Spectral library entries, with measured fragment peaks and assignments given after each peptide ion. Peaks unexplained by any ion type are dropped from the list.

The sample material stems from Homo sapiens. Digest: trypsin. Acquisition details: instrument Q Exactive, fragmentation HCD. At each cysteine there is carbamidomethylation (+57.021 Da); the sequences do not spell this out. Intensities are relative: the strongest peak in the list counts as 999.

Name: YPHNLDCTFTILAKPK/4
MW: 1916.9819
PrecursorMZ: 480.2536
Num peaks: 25
120.0814 812 imm(F)
129.1029 639 y1-H2O
130.0869 69 y1-NH3
133.0436 104 imm(C(cam))
136.0762 999 imm(Y)
147.1133 141 y1
187.1449 245 internal TI-CO
200.1401 182 internal AK
215.1398 118 internal TI
221.1292 166 internal TF-CO
226.1556 153 y2-H2O
235.1194 98 internal PH
244.1664 688 y2
249.1241 91 internal TF
252.1100 78 internal HN
278.6956 72 y5 2+
370.6727 115 b6 2+
372.2616 145 y3
443.2992 421 y4
556.3837 605 y5
577.2755 172 internal PHNLD
669.4677 216 y6
740.3397 76 b6
770.5157 161 y7
1001.4166 81 b8
Assignment confidence: 99%

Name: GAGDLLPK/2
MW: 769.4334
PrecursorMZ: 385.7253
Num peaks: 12
129.0664 326 b2
129.1028 302 y1-H2O
130.0868 126 y1-NH3
147.1133 282 y1
158.0930 48 a3
226.1557 121 y2-H2O
244.1663 999 y2
286.1406 215 internal GDL
357.2496 104 y3
470.3351 97 y4
585.3629 44 y5
642.3839 417 y6
Assignment confidence: 99%